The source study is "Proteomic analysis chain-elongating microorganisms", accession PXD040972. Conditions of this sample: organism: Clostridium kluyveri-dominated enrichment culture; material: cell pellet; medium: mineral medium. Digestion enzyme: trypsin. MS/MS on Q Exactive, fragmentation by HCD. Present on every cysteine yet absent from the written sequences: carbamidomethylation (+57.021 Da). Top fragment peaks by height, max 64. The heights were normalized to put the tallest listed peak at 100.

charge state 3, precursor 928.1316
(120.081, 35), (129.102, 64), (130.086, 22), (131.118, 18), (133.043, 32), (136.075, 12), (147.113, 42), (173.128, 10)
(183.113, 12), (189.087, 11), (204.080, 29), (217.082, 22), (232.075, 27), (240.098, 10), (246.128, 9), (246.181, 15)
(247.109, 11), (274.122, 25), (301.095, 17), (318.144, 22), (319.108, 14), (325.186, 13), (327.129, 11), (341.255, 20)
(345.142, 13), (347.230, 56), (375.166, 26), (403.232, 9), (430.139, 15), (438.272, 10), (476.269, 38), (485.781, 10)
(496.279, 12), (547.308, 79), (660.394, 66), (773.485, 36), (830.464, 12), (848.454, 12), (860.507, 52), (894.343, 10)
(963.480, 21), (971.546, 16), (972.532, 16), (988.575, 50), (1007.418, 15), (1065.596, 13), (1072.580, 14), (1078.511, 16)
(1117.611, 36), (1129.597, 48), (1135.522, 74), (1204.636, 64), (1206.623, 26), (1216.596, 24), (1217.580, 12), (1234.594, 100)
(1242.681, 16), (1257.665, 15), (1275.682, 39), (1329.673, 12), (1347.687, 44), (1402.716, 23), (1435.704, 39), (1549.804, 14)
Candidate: KVIGSDTFDN[Deamidated]GVICASEQSIIAETVK
Estimated probability: 99%
Mods: deamidation on N10; Molecular formula: C119H196N30O44S; Calculated mass: 2781.3742 Da; Explained intensity: 77%; Neutral mass: 2781.373 Da
Peak annotations:
1234.594: b(12)
547.308: y(5)
1135.522: b(11)
660.394: y(6)
1204.636: y(11)
129.102: y(1)-H2O
347.230: y(3)
860.507: y(8)
988.575: y(9)
1347.687: b(13)
147.113: y(1)
1275.682: y(12)
1435.704: y(13)
476.269: y(4)
1117.611: y(10)
773.485: y(7)
120.081: imm F
133.043: imm C(cam)
204.080: int. CA-CO
232.075: int. CA
274.122: int. IC
1216.596: b(12)-H2O
130.086: y(1)-NH3
217.082: int. DT
963.480: b(9)
341.255: b(3)
301.095: int. CAS-H2O
1078.511: b(10)
971.546: y(9)-NH3
1257.665: y(12)-H2O
246.181: y(2)
319.108: int. CAS
345.142: int. SEQ
1329.673: b(13)-H2O
1217.580: b(12)-NH3
848.454: b(8)
189.087: int. DT-CO
327.129: int. SEQ-H2O
485.781: y(9)-H2O²⁺
246.128: int. IC-CO